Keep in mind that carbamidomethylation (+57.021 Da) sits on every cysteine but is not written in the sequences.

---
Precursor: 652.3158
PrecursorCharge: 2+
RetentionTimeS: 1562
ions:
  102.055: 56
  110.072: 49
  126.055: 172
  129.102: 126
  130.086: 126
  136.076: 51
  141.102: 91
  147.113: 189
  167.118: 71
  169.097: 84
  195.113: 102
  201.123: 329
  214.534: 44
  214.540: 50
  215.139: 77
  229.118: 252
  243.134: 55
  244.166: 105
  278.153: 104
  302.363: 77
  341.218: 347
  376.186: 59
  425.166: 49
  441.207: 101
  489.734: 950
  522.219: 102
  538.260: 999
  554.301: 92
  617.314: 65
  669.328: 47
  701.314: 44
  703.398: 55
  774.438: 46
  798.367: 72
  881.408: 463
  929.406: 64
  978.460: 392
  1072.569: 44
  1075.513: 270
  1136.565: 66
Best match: VEPPPDDYLMK (high)
Molecular formula: C59H90N12O19S; Calculated mass: 1302.6166 Da; Backbone bonds with an ion: 7 of 10; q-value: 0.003; From protein: Type 4 coupling protein DotL (dotL, Q5ZYC6); Residues whose order the peaks leave open: V1-E2, P5-D6, Y8-L9
Peak annotations: y9²⁺ at 538.26, y8²⁺ at 489.73, y7 at 881.41, y8 at 978.46, a2 at 201.12, y9 at 1075.51, b2 at 229.12, y1 at 147.11, y1-NH3 at 130.09, y1-H2O at 129.10, y2 at 278.15, internal PPPDD at 522.22, internal PP at 195.11, y7²⁺ at 441.21, y4 at 554.30, internal PP-CO at 167.12, imm(E) at 102.06, imm(Y) at 136.08, internal PPDD at 425.17, y5 at 669.33, internal PPDDYL at 701.31

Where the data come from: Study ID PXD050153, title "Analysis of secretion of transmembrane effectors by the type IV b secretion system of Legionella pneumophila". Derived from Legionella pneumophila. Proteolytic enzyme: trypsin. Mass spectrometer: Q Exactive. Fragmentation method: HCD.